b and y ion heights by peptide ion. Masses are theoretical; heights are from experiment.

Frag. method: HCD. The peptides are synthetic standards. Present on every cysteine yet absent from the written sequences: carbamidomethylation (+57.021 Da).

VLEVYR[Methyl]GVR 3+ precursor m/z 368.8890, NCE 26
(175.119 5)[y1] (213.160 4)[b2] (331.209 2)[y3] (332.698 2)[y5^2+] (382.232 14)[y6^2+] (446.754 100)[y7^2+] (503.296 87)[y8^2+] (831.472 1)[b7]

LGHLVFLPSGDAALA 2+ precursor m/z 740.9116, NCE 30
(203.139 37)[y2] (274.176 3)[y3] (308.172 9)[b3] (421.256 12)[b4] (439.268 6)[b8^2+] (460.240 8)[y5] (482.784 4)[b9^2+] (511.295 2)[b10^2+]
(520.324 24)[b5] (568.809 58)[b11^2+] (604.327 43)[b12^2+] (639.846 20)[b13^2+] (667.393 40)[b6] (701.346 18)[y8] (780.477 100)[b7] (814.430 3)[y9]
(877.529 2)[b8] (964.561 3)[b9] (1021.583 2)[b10] (1136.610 11)[b11] (1207.647 12)[b12] (1278.684 37)[b13]

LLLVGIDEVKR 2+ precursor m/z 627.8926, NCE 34
(175.119 12)[y1] (227.175 73)[b2] (303.214 2)[y2] (340.259 24)[b3] (380.222 2)[y6^2+] (402.282 5)[y3] (408.732 9)[y7^2+] (439.328 1)[b4]
(458.267 13)[y8^2+] (496.349 1)[b5] (514.809 10)[y9^2+] (531.325 14)[y4] (571.351 4)[y10^2+] (646.352 17)[y5] (759.436 11)[y6] (816.457 100)[y7]
(915.526 59)[y8] (1028.610 43)[y9] (1141.694 3)[y10]

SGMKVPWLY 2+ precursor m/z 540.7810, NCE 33
(145.061 4)[b2] (182.081 86)[y1] (295.165 18)[y2] (393.702 12)[b7^2+] (404.196 17)[b4] (450.244 8)[b8^2+] (503.265 55)[b5] (578.297 9)[y4]
(600.317 18)[b6] (786.397 100)[b7] (805.461 4)[y6] (899.481 34)[b8]

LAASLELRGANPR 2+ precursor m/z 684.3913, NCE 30
(175.119 40)[y1] (185.128 64)[b2] (256.166 16)[b3] (272.172 51)[y2] (343.198 18)[b4] (386.215 12)[y3] (392.233 100)[y7^2+] (456.282 4)[b5]
(456.754 5)[y8^2+] (457.252 8)[y4] (513.296 5)[y9^2+] (514.273 73)[y5] (556.812 8)[y10^2+] (585.324 8)[b6] (592.331 26)[y11^2+] (783.458 8)[y7]
(854.509 14)[b8] (912.501 15)[y8] (982.568 6)[b10] (1096.611 75)[b11] (1193.664 15)[b12]

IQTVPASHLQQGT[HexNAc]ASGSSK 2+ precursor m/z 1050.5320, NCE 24
(242.150 22)[b2] (321.177 3)[y3] (343.198 24)[b3] (378.198 8)[y4] (442.266 45)[b4] (465.230 16)[y5] (536.267 9)[y6] (610.356 4)[b6]
(697.388 4)[b7] (745.858 3)[y13^2+] (829.903 100)[y15^2+] (834.447 10)[b8] (879.437 14)[y16^2+] (897.416 10)[y8] (929.961 40)[y17^2+] (947.531 15)[b9]
(1025.475 10)[y9] (1075.589 14)[b10] (1153.533 11)[y10] (1203.648 18)[b11] (1266.617 9)[y11] (1490.708 4)[y13] (1658.798 52)[y15]